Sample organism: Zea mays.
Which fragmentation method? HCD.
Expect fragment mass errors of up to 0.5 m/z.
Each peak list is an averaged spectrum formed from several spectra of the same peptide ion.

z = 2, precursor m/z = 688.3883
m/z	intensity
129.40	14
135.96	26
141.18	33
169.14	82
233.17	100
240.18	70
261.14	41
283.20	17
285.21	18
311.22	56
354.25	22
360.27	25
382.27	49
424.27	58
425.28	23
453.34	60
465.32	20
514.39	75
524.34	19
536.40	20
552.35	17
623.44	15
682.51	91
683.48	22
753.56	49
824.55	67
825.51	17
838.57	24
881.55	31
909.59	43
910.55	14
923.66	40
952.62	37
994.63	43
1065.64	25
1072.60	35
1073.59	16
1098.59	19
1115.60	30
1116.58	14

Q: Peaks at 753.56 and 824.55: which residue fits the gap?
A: Taking the difference yields 70.99, in agreement with alanine (A), residue mass 71.04.

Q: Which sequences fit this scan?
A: PAAAAAVAAPAPQAAK
Confidence: 99%

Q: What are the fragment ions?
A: y7 682.51; b2 169.14; y5 514.39; b3 240.18; y9 824.55; b6 453.34; b4 311.22; y8 753.56; b5 382.27; y11 994.63; y10 923.66; a2 141.18; y12 1065.64; a5 354.25; y7 iso1 683.48; a7 524.34; b7 552.35; y9 iso1 825.51; a4 283.20; b8 623.44

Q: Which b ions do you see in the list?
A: b2, b3, b4, b5, b6, b7 and b8.

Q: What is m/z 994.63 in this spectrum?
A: The peak at m/z 994.63 is the ion y11, which here means the last 11 residues (AVAAPAPQAAK), charge 1+.